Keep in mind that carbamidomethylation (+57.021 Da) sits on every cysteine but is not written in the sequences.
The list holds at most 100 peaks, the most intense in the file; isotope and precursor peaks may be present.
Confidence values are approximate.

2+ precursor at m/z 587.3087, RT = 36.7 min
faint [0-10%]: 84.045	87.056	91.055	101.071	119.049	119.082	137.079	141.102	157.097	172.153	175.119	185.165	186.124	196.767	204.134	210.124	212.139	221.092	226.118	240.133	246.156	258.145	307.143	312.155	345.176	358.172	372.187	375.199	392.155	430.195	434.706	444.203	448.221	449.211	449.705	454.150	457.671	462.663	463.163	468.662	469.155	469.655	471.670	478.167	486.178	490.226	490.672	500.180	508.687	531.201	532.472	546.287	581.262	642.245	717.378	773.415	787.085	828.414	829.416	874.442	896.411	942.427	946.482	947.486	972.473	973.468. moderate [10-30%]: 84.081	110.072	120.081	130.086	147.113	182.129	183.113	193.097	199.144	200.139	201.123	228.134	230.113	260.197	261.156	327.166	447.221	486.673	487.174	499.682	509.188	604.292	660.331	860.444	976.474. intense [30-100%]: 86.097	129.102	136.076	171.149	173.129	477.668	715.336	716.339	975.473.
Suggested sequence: VVDSLNVGENK, probability 99%
Elemental formula: C49H84N14O19
Cleavages seen: 8 of 10
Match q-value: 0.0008
Observed mass: 1172.603 Da
Order not fixed by the main ion series: G8-E9
Interpreted peaks:
* 171.149 = a2+
* 86.097 = imm L/I
* 129.102 = y1-H2O+
* 975.473 = y9+
* 199.144 = b2+
* 84.081 = imm K-NH3
* 447.221 = y4+
* 147.113 = y1+
* 660.331 = y6+
* 976.474 = y9+ 13C
* 261.156 = y2+
* 130.086 = y1-NH3+
* 860.444 = y8+
* 546.287 = y5+
* 87.056 = imm N
* 172.153 = a2+ 13C
* 448.221 = y4+ 13C
* 773.415 = y7+
* 430.195 = y4-NH3+
* 84.045 = imm E-H2O
* 372.187 = y3-H2O+

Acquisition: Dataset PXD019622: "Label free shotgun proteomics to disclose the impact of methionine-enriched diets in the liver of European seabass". The sample originates from Dicentrarchus labrax. Experimental condition: material: liver; time: 85 days of feeding. Digested with trypsin. Measurements were performed with Q Exactive as the instrument.